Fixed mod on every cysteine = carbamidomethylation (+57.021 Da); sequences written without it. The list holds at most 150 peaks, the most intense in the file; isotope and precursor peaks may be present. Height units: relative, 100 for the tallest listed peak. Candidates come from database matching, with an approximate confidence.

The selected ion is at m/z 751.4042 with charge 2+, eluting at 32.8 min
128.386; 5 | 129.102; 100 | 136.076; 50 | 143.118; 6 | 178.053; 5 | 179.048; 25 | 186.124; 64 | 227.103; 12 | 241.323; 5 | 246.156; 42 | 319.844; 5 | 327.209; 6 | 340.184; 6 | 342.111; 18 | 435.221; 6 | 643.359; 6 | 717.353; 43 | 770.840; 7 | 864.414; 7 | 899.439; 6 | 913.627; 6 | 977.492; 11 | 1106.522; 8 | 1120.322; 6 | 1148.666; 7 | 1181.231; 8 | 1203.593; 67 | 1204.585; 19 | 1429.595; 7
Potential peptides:
  LGKPEIFPASTDAR (fairly confident, 90%)
Share of listed intensity explained: 34%; Bond coverage: 6 of 13; Observed mass: 1500.794 Da; Order not shown by the fragments: L1-K3, P8-D12, A13-R14
What each peak is:
* 246.156 = y2
* 717.353 = y7
* 864.414 = y8
* 977.492 = y9
* 1106.522 = y10
* 1203.593 = y11
* 143.118 = a2
* 340.184 = int PEI

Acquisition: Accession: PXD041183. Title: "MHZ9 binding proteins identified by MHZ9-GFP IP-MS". The sample originates from Oryza sativa. Experimental condition: material: etiolated seedlings; treatment: ethylene; dose: 10 μL/L; time: 8 h ethylene, 2-day-old seedlings; extract: GFP-Trap immunoprecipitation. The peptides come from proteins digested with trypsin. Acquisition instrument: Q Exactive.